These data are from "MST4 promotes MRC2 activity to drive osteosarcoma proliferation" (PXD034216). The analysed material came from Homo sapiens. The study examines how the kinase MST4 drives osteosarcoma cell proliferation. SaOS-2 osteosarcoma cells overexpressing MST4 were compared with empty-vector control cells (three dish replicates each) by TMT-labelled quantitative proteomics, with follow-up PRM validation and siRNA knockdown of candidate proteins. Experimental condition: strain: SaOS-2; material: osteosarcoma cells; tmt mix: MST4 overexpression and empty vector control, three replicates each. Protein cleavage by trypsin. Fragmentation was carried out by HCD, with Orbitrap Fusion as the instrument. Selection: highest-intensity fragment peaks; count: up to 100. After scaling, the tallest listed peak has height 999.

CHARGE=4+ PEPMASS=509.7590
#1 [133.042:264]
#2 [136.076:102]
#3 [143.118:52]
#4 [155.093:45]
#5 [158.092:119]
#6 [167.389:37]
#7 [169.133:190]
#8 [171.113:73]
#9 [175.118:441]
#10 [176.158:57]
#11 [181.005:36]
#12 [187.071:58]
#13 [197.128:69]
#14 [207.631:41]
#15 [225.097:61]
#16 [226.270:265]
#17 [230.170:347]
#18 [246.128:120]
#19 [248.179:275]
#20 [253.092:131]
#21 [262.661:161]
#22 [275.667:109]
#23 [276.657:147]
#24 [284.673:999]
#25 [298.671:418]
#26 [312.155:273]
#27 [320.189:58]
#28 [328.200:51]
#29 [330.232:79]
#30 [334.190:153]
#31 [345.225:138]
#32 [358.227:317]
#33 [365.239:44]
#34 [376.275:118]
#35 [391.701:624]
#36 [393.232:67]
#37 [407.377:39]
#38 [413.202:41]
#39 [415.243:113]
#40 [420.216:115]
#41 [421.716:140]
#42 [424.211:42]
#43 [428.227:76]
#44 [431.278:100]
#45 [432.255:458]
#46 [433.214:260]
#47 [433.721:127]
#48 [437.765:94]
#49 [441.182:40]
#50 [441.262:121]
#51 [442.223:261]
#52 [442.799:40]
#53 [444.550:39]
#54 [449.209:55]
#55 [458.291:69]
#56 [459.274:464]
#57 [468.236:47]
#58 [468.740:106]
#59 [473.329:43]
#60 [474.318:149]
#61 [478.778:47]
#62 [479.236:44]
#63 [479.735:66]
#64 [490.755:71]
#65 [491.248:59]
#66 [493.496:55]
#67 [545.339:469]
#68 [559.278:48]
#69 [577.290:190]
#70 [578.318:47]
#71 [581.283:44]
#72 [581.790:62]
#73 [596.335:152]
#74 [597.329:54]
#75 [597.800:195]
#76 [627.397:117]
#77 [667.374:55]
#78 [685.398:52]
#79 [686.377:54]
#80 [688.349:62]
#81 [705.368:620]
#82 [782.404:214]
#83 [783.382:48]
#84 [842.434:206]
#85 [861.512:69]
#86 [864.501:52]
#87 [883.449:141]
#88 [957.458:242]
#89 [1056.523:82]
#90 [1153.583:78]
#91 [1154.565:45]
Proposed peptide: [+229.1629]-QTHADTPVDHC[+57.0215]LSGIR
Confidence in the match: confident
Modified residues: a TMT 6/10/11-plex tag on the N-terminus and carbamidomethylation on C11
Elemental formula: C82[13C]4H139N26[15N]O28S
Theoretical neutral mass: 2035.0108 Da
Explained intensity: 66%
Bond coverage: 14 of 15
From protein: Serine protease FAM111B (FAM111B, Q6SJ93)
Taxon: Homo sapiens
Measured neutral mass: 2035.007 Da
Order taken from the database: G14-I15
Peak labels: 133.042: Imm-C(cam), 143.118: int GI-CO, 158.092: y1-NH3, 169.133: int PV-CO, 171.113: int GI, 175.118: y1, 187.071: int AD, 197.128: int PV, 225.097: int DH-CO, 230.170: cleaved tag, 253.092: int DH, 298.671: b3(2+), 312.155: int PVD, 328.200: y3-NH3, 330.232: a1, 334.190: b4(2+), 345.225: y3, 358.227: b1, 391.701: b5(2+), 413.202: y7-NH3(2+), 421.716: y7(2+), 431.278: a2, 432.255: y4, 433.214: b6-H2O(2+), 433.721: b6-NH3(2+), 441.262: b2-H2O, 442.223: b6(2+), 444.550: b10(3+), 459.274: b2, 479.236: y8(2+), 490.755: b7(2+), 545.339: y5, 577.290: y10(2+), 578.318: b3-H2O, 596.335: b3, 597.800: b9(2+), 667.374: b4, 688.349: y6-NH3, 705.368: y6, 782.404: b5, 842.434: y7, 883.449: b6, 957.458: y8, 1056.523: y9, 1153.583: y10